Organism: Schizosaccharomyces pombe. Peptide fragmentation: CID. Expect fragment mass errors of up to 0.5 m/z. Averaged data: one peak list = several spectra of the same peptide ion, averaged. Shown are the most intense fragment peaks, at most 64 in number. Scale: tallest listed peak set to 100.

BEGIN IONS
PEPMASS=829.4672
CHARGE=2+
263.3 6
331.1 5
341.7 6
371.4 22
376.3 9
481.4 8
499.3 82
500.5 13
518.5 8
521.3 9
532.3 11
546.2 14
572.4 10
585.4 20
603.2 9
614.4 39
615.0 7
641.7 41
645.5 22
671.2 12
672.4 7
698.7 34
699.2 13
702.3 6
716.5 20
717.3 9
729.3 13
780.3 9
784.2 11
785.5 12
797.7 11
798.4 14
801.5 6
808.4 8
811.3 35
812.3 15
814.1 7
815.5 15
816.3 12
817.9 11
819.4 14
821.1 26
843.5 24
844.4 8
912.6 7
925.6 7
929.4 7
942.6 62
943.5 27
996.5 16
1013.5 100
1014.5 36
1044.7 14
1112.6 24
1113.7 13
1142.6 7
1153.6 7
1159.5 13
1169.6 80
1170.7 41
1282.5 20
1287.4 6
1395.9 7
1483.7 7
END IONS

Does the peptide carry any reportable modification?
No reportable modification.

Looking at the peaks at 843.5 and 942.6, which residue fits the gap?
The interval measures 99.1 and matches valine (V), residue mass 99.1.

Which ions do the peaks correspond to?
371.4 (y3 +PVR) | 499.3 (y4 +K) | 614.4 (y5 +D) | 729.3 (y6 +D) | 843.5 (y7 +N) | 942.6 (y8 +V) | 1013.5 (y9 +A) | 1112.6 (y10 +V) | 1169.6 (y11 +G) | 585.4 (y11(2+)) | 1282.5 (y12 +L) | 641.7 (y12(2+)) | 1395.9 (y13 +I) | 698.7 (y13(2+)) | 780.3 (y14(2+) +Y) | 263.3 (b2 +VY) | 376.3 (b3 +I) | 546.2 (b5 +LG) | 645.5 (b6 +V) | 716.5 (b7 +A) | 815.5 (b8 +V) | 929.4 (b9 +N) | 1044.7 (b10 +D) | 1159.5 (b11 +D) | 1483.7 (b14 +KPV) | 481.4 (y4-H2O) | 925.6 (y8-NH3) | 996.5 (y9-NH3) | 912.6 (b9-NH3) | 1142.6 (b11-NH3) | 518.5 (a5) | 844.4 (y7 M+1) | 943.5 (y8 M+1) | 1014.5 (y9 M+1) | 1113.7 (y10 M+1) | 1170.7 (y11 M+1)

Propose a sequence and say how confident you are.
VYILGVAVNDDKPVR, probability 0.99

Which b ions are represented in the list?
b2, b3, b5, b6, b7, b8, b9, b10, b11 and b14.

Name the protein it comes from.
Small ribosomal subunit protein uS13m (sws2, O59772), residues 2 to 16.

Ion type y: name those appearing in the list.
y3, y4, y5, y6, y7, y8, y9, y10, y11, y12, y13 and y14.

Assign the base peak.
The signal at m/z 1013.5 corresponds to y9, namely the last 9 residues (AVNDDKPVR), charge 1+.